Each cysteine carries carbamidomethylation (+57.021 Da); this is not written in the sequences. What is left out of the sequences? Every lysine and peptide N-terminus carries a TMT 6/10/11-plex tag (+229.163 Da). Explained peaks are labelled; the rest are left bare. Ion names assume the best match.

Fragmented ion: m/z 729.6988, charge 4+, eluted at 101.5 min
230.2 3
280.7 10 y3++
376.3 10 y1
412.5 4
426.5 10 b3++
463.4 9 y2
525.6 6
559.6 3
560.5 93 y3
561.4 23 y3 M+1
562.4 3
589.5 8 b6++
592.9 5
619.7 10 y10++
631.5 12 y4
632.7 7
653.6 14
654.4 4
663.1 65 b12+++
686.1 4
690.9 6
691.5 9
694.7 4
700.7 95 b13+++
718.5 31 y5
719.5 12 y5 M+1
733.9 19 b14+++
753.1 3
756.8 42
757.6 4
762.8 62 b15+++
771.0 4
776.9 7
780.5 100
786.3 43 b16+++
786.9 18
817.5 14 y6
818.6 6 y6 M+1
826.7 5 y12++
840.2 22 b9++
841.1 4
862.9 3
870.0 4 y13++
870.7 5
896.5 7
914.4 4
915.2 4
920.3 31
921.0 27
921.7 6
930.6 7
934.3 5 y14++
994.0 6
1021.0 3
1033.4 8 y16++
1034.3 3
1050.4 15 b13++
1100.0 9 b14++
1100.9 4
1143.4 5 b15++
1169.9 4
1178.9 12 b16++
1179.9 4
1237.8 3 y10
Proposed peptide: TKYPTQSGKPPLLVSAPSK (confidence 0.99)
Modifications: only the fixed ones; Chemical formula: C123[13C]16H231N27[15N]4O35; Bonds covered: 12 of 18; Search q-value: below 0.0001; Protein: ATP-dependent RNA helicase DDX24 (DDX24, Q9GZR7); Organism: Homo sapiens; Observed mass: 2914.766 Da

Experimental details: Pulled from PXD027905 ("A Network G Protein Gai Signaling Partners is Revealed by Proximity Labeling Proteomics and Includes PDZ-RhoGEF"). The sample originates from Homo sapiens. Digest: trypsin. Note that the data were acquired on Orbitrap Fusion with CID fragmentation. Fragment tolerance: 0.5 m/z.